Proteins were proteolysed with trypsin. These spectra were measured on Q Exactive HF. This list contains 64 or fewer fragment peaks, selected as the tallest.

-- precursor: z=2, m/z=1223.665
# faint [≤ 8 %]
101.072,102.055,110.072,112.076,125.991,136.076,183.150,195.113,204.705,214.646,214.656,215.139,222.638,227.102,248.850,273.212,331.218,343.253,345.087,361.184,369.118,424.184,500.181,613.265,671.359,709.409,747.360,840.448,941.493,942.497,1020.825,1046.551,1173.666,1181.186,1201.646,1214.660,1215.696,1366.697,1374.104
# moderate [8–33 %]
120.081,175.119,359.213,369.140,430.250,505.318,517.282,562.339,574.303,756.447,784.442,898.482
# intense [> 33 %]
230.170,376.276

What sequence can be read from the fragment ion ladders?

In neutral form, the 2+ precursor at m/z 1223.665 has a mass of 2445.315 Da.

y ions read from the C-terminal end; the starting point is water plus a proton (19.018):
y1 376.276: +357.258 = K(+229.16)
y2 505.318: +129.042 = E
y3 562.339: +57.021 = G
y4 709.409: +147.070 = F
y5 840.448: +131.039 = M
y6 941.493: +101.045 = T
y8 1201.646: +260.153 = a gap that could be F + L/I
Last y ion to MH+: 1244.68 = an unread stretch

Here is the b series, read from the N-terminus and starting from a proton (1.007):
b1 359.213: +358.206 = E with the terminal +229.16
b2 430.250: +71.037 = A
b3 517.282: +87.032 = S
b4 574.303: +57.021 = G
b5 671.359: +97.056 = P
b6 784.442: +113.083 = L/I
b7 898.482: +114.040 = N

b 898.482 plus y 1201.646 differs from the neutral mass plus two protons by 347.20 = an unread stretch

The steps fix [+229.1629]-EASGPLN<347.20><260.153>TMFGEK[+229.1629], where a mass stands for residues that they leave open. Each L may be isoleucine.

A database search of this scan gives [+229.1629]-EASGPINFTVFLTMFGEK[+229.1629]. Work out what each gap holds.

- FTV: calculated 347.185, observed 347.20
- FL: calculated 260.152, observed 260.153
Calculated mass 2445.302 Da; observed 2445.315 Da.

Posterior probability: 99%
Peak identities: 102.055: immonium E, 120.081: immonium F, 215.139: internal-LT, 230.170: cleaved tag, 331.218: a1, 359.213: b1, 376.276: y1, 430.250: b2, 505.318: y2, 517.282: b3, 562.339: y3, 574.303: b4, 671.359: b5, 709.409: y4, 756.447: a6, 784.442: b6, 840.448: y5, 898.482: b7, 941.493: y6, 942.497: y6 isotope, 1201.646: y8, 1214.660: p-H2O^2